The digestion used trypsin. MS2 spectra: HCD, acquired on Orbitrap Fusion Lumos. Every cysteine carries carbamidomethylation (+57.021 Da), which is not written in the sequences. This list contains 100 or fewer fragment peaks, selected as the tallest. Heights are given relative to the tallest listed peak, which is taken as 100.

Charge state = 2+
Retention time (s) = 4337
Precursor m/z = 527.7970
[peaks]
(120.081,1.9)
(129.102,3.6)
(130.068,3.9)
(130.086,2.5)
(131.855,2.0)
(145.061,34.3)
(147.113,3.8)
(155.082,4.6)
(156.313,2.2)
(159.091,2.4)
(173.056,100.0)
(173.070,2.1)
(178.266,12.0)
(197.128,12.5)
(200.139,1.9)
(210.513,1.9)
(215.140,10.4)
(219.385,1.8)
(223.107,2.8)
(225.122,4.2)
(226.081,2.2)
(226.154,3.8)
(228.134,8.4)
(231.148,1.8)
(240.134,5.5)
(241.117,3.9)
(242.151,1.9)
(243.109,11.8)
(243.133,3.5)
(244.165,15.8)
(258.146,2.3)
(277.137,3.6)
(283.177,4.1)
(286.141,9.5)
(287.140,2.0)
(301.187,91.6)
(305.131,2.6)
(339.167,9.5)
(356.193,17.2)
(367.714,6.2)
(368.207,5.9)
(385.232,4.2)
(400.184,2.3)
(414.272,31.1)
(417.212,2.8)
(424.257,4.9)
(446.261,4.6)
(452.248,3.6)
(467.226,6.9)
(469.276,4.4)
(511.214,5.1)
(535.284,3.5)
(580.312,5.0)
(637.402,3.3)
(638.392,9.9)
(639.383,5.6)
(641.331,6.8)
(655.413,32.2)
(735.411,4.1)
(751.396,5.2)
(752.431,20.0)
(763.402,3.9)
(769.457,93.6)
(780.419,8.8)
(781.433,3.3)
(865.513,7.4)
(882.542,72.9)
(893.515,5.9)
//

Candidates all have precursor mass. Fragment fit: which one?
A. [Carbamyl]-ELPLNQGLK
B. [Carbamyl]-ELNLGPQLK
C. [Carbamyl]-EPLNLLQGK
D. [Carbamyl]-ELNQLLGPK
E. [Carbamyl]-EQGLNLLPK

[Carbamyl]-ELNQLLGPK, labeled D.

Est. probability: 0.90
Interpreted peaks: 147.113 y_1; 244.165 y_2; 301.187 y_3; 414.272 y_4; 655.413 y_6; 769.457 y_7; 385.232 y_7++; 882.542 y_8; 173.056 b_1; 286.141 b_2; 400.184 b_3; 641.331 b_5; 129.102 y_1-H2O; 130.086 y_1-NH3; 226.154 y_2-H2O; 283.177 y_3-H2O; 638.392 y_6-NH3; 752.431 y_7-NH3; 865.513 y_8-NH3; 511.214 b_4-NH3; 145.061 a_1; 258.146 a_2; 155.082 GP internal; 200.139 LN-CO internal; 228.134 LN internal; 242.151 QL internal; 243.109 NQ internal; 356.193 LNQ internal; 469.276 LNQL internal